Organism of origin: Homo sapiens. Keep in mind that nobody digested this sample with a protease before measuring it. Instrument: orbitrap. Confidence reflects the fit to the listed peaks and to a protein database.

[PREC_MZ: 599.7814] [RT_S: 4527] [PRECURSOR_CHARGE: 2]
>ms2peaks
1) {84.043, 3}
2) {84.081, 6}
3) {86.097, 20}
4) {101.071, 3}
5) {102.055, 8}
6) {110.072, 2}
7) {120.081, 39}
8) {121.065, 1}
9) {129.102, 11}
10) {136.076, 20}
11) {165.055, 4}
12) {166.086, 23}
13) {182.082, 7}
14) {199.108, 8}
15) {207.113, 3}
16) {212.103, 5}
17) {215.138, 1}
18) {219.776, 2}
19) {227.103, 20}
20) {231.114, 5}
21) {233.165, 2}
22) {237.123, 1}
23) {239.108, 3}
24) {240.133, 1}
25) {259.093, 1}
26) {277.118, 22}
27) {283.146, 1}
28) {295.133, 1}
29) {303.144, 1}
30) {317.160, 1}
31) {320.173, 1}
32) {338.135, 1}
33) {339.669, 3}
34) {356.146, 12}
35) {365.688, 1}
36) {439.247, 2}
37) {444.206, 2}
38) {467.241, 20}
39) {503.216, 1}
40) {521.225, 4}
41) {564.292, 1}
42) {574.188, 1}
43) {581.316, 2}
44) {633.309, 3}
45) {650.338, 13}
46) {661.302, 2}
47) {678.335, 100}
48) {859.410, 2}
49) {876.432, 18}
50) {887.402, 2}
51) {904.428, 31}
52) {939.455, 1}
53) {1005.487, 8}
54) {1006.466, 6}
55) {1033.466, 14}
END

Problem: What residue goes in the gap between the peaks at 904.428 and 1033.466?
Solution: Taking the difference yields 129.038, in agreement with glutamate (E), residue mass 129.043.

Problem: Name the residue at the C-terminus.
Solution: F, that is, phenylalanine.

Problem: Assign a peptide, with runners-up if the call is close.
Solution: RYFPNPEEF
ID confidence: secure
Not ruled out: none found

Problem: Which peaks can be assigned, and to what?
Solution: imm. E = 102.055, imm. F = 120.081, imm. Y = 136.076, y1 = 166.086, int PE-CO = 199.108, int PN = 212.103, int PE = 227.103, int EE = 259.093, y2-H2O = 277.118, y2 = 295.133, b2-NH3 = 303.144, b2 = 320.173, int PEE-H2O = 338.135, b5++ = 339.669, int PEE = 356.146, a3 = 439.247, b7-NH3++ = 444.206, b3 = 467.241, y4-H2O = 503.216, y4 = 521.225, b4 = 564.292, a5 = 650.338, b5-NH3 = 661.302, b5 = 678.335, a7 = 876.432, b7-NH3 = 887.402, b7 = 904.428, b8 = 1033.466

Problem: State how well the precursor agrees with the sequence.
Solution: The m/z calculates to 599.7800, so the error is +2.3 ppm.

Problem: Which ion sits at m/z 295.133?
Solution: That peak, m/z 295.133, is y2: the last 2 residues (EF), charge 1+.

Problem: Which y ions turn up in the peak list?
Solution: y1, y2 and y4.

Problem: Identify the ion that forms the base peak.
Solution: mz=678.335; ion=b5; description=the first 5 residues (RYFPN), charge 1+